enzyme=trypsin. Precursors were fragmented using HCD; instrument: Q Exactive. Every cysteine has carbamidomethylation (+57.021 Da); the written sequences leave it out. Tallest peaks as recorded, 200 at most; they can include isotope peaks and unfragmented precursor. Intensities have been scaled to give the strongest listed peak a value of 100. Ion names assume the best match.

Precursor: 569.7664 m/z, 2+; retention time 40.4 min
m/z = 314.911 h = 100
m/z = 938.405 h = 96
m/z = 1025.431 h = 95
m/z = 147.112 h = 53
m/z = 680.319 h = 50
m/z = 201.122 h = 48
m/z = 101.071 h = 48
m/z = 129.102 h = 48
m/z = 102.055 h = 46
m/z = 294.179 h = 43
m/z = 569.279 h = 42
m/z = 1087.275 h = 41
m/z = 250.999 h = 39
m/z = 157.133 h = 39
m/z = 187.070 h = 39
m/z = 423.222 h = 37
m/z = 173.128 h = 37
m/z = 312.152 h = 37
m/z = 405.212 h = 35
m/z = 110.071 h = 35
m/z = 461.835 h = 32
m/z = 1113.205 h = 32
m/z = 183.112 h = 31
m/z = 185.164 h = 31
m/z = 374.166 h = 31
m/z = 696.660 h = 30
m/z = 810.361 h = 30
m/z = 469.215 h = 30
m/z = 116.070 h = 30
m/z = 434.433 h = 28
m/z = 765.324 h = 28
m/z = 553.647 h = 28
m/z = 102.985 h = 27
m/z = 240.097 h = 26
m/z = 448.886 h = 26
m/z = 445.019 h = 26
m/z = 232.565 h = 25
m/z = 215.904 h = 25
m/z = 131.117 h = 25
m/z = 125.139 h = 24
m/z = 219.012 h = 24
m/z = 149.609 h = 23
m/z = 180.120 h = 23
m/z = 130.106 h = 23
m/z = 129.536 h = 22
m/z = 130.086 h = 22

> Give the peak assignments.
immonium E at 102.055; y1-H2O at 129.102; y1-NH3 at 130.086; y1 at 147.112; a2 at 173.128; b2-H2O at 183.112; b2 at 201.122; y2 at 294.179; b3-H2O at 312.152; y3-H2O at 405.212; y3 at 423.222; y6 at 680.319; y8 at 938.405; y9 at 1025.431

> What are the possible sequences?
#1 ISEEAGEEFK: confident

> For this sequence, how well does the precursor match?
Error in ppm: -0.6 (calculated m/z 569.7668).

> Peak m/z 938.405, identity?
The m/z 938.405 peak is y8, meaning the last 8 residues (EEAGEEFK), charge 1+.

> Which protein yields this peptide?
1-acyl-sn-glycerol-3-phosphate acyltransferase (Bma-acl-2, A0A4E9FY16), residues 268 to 277.

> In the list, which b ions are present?
b2.